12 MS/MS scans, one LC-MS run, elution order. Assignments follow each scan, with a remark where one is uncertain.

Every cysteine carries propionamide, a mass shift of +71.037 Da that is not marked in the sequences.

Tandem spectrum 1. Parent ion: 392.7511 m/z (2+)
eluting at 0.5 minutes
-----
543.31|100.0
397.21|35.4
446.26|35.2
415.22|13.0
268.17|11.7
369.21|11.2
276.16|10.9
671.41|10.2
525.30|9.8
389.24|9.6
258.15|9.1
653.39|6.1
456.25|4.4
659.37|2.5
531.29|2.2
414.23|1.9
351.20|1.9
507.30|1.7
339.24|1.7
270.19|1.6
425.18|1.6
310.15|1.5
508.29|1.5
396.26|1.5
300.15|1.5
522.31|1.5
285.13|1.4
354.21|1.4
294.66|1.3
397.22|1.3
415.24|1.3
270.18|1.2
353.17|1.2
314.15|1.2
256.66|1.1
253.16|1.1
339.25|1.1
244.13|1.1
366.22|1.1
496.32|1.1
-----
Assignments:
* 276.16 = y2 +EK
* 389.24 = y3 +L
* 446.26 = y4 +G
* 543.31 = y5 +P
* 671.41 = y6 +K
* 339.24 = b3 +LKP
* 396.26 = b4 +G
* 258.15 = y2-18
* 525.30 = y5-18
* 653.39 = y6-18
* 268.17 = internal-PGL
* 300.15 = internal-GLE
* 397.21 = internal-PGLE
Top candidate: LKPGLEK (85%)

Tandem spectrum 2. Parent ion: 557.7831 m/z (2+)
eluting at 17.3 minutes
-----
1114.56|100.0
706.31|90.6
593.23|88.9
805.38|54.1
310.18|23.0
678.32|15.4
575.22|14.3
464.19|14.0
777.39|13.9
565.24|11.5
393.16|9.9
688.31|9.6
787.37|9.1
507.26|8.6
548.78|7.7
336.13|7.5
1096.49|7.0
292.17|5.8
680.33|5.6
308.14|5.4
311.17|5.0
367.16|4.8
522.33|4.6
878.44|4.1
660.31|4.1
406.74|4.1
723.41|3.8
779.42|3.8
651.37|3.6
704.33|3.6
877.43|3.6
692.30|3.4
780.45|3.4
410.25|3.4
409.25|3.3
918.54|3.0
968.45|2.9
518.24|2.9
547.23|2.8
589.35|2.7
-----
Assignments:
* 310.18 = y2 +YK
* 409.25 = y3 +V
* 522.33 = y4 +I
* 651.37 = y5 +E
* 464.19 = b4
* 593.23 = b5 +E
* 706.31 = b6 +I
* 805.38 = b7 +V
* 968.45 = b8 +Y
* 292.17 = y2-18
* 575.22 = b5-18
* 688.31 = b6-18
* 787.37 = b7-18
* 678.32 = a6
* 777.39 = a7
* 548.78 = precursor-18(2+)
* 1114.56 = precursor
Top candidate: SDFNEIVYK (45%)

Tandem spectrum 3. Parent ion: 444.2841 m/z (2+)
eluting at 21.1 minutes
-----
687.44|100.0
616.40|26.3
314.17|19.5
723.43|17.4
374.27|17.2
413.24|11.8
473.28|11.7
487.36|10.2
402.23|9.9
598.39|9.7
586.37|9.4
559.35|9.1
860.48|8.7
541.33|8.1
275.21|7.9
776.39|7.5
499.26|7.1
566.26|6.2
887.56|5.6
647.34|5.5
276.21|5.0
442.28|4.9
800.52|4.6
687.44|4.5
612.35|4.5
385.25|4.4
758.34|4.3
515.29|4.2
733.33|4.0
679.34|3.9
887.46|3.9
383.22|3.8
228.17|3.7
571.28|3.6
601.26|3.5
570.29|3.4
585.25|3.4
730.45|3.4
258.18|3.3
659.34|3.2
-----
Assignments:
* 275.21 = y2 +KK
* 374.27 = y3 +V
* 487.36 = y4 +I
* 616.40 = y5 +E
* 687.44 = y6 +A
* 800.52 = y7 +L
* 258.18 = y2-17
* 598.39 = y5-18
* 723.43 = b7-18
* 887.56 = precursor
* 228.17 = internal-VK
* 314.17 = internal-LAE
* 413.24 = internal-AEIV
Top candidate: SLAEIVKK (98%)

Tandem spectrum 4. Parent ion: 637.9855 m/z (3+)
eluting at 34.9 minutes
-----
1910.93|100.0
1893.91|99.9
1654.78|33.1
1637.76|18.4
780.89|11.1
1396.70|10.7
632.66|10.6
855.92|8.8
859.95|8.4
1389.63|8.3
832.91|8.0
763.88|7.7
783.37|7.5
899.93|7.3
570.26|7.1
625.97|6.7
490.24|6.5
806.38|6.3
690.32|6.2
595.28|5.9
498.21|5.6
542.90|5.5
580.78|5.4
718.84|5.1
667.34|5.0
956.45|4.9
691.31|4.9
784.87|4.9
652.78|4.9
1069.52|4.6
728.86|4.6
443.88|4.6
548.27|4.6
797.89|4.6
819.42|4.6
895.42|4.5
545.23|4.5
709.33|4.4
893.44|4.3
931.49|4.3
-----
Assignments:
* 490.24 = y3 +WER
* 690.32 = y5 +EA
* 1396.70 = y11
* 1654.78 = y13 +EE
* 1637.76 = y13-17
* 498.21 = b4-18
Top candidate: EKEESIQLHQEAWER (40%)

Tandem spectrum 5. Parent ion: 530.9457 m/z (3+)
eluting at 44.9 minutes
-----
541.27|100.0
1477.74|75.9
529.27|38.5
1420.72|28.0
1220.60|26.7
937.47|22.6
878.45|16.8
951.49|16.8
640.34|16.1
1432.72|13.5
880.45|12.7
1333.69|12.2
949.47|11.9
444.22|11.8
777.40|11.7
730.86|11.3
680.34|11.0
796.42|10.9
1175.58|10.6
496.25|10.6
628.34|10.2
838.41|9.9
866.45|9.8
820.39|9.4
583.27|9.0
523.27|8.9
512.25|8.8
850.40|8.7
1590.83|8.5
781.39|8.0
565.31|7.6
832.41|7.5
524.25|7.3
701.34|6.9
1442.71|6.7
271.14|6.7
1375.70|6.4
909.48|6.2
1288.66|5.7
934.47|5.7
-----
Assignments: none
Top candidate: not identified

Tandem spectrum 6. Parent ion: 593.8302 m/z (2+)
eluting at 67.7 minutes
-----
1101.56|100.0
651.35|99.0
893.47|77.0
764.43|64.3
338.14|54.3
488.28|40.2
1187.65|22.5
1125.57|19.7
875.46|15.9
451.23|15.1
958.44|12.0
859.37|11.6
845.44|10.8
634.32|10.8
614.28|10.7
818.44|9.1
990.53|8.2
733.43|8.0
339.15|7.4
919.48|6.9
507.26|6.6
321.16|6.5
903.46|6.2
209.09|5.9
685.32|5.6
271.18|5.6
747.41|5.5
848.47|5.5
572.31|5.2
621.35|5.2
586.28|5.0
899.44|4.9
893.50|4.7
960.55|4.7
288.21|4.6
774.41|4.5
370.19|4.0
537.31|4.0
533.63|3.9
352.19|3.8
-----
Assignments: none
Top candidate: no confident match

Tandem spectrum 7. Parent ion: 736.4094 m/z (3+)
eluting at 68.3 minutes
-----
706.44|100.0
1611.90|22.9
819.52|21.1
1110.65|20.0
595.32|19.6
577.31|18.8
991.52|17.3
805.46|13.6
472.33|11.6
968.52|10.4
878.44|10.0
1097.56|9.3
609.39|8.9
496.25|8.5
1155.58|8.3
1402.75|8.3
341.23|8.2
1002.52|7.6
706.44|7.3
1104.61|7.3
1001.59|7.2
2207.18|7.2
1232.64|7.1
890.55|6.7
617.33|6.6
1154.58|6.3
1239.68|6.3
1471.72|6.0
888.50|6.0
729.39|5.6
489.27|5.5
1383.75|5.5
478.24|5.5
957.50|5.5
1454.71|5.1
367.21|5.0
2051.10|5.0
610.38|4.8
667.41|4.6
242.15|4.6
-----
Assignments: none
Top candidate: unidentified

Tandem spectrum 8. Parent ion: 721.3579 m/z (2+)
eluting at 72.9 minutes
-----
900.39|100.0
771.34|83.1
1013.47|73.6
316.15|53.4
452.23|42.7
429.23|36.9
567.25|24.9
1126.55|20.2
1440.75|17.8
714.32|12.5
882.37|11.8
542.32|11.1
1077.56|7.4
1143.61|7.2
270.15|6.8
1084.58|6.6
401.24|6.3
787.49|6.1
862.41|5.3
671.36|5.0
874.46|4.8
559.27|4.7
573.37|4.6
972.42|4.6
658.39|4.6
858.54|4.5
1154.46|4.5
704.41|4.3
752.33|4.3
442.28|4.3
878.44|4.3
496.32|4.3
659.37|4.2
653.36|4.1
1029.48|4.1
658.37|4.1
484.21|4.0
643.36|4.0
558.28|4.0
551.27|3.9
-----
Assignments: none
Top candidate: unknown

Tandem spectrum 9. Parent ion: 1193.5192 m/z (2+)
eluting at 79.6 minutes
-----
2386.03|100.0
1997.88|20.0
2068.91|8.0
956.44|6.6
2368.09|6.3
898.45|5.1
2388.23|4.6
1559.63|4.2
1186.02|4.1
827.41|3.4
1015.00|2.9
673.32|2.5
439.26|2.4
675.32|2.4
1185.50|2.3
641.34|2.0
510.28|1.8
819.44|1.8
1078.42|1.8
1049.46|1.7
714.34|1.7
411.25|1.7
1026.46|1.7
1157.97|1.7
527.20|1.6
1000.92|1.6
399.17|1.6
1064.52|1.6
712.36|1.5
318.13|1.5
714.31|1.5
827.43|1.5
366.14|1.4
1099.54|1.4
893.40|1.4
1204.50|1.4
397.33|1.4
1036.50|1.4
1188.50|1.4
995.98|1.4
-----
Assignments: none
Top candidate: unknown

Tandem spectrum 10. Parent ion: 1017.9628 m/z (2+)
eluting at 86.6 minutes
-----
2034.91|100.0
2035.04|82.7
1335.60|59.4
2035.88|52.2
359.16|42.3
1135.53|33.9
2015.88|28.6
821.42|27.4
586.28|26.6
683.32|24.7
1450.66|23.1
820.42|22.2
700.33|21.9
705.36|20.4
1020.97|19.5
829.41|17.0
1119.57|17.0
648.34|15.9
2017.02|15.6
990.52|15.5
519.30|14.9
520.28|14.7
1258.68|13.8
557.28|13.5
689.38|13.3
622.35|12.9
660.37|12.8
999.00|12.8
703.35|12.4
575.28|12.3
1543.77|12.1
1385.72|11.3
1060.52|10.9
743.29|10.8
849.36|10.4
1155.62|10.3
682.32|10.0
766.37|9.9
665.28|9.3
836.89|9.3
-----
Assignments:
* 766.37 = y6
* 1335.60 = y11
* 586.28 = b6
* 700.33 = b7 +N
* 682.32 = b7-18
* 2034.91 = precursor
Top candidate: GTQDALNPEDEVDEFLSR (60%)

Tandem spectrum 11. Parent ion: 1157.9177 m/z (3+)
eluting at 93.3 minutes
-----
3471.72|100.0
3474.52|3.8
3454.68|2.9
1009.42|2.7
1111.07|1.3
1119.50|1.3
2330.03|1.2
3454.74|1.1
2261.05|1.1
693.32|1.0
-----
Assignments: none
Top candidate: no peptide assigned

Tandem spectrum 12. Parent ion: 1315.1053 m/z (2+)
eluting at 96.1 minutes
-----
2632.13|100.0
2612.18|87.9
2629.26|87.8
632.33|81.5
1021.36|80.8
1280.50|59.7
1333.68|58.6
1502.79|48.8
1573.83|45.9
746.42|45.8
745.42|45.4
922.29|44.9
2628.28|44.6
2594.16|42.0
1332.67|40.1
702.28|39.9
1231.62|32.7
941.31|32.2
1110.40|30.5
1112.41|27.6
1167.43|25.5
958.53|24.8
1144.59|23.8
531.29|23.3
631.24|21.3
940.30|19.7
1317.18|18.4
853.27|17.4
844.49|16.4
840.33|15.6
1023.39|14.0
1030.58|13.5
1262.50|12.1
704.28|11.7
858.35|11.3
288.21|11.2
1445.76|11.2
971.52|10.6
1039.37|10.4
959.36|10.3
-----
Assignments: none
Top candidate: unassigned

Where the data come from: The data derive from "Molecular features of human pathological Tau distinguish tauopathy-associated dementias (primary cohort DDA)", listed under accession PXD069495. Species: Homo sapiens. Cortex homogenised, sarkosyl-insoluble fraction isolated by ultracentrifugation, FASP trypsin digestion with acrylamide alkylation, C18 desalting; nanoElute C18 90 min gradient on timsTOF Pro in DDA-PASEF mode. Sample details: material: cerebral cortex; clinical group: Alzheimer disease; extract: sarkosyl-insoluble fraction. Digestion protease: trypsin. The instrument was timsTOF Pro.